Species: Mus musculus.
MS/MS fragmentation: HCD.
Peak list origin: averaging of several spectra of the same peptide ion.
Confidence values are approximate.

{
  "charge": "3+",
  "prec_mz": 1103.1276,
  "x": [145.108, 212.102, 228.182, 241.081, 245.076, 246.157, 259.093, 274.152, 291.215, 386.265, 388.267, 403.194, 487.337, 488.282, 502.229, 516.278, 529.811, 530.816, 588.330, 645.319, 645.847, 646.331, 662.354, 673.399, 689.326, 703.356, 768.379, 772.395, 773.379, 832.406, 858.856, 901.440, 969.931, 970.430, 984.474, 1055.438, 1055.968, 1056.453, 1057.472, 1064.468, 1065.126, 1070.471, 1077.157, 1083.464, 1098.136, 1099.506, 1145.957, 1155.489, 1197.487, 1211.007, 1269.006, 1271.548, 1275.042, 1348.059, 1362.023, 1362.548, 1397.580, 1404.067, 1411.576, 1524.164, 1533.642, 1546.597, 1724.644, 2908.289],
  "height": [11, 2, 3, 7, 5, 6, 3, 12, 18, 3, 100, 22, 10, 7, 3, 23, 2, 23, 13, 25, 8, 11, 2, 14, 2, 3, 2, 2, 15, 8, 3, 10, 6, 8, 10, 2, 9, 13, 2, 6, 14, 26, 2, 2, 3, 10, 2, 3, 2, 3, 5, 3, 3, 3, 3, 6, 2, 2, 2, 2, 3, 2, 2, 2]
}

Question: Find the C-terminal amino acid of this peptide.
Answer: Lysine [K].

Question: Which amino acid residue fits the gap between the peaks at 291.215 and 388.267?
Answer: A difference of 97.052 is observed; it matches proline (P), residue mass 97.053.

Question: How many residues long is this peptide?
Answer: It contains 24 residues.

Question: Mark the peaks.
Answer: 291.215 (y1 +K[iTRAQ4plex]) | 388.267 (y2 +P) | 487.337 (y3 +V) | 673.399 (y5 +GE) | 530.816 (y7(2+) +K[iTRAQ4plex]D) | 588.330 (y8(2+) +D) | 645.847 (y9(2+) +D) | 703.356 (y10(2+) +D) | 832.406 (y12(2+) +EE) | 969.931 (y14(2+) +C[Carbamidomethyl]D) | 274.152 (b1 +[iTRAQ4plex]-E) | 403.194 (b2 +E) | 516.278 (b3 +L) | 645.319 (b4 +E) | 773.379 (b5 +Q) | 901.440 (b6 +Q) | 1197.487 (b8 +T[Phospho]D) | 984.474 (b7-98) | 1099.506 (b8-98) | 1271.548 (b10-98) | 1546.597 (b12-98) | 1269.006 (b19-98(2+)) | 1362.023 (b21-98(2+)) | 1411.576 (b22-98(2+)) | 246.157 (a1) | 488.282 (a3) | 1070.471 (precursor-98(3+)) | 241.081 (EE-18 internal) | 245.076 (DE internal) | 259.093 (EE internal) | 145.108 (whole tag) | 646.331 (b4+i) | 970.430 (y14(2+)+i)

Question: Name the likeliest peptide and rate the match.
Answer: [iTRAQ4plex]-EELEQQT[Phospho]DGDC[Carbamidomethyl]DEEDDDK[iTRAQ4plex]DGEVPK[iTRAQ4plex]
Confidence in the match: 99%
Other candidates: none close

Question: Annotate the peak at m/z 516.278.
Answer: m/z 516.278 is due to b3, that is, the first 3 residues (EEL), charge 1+.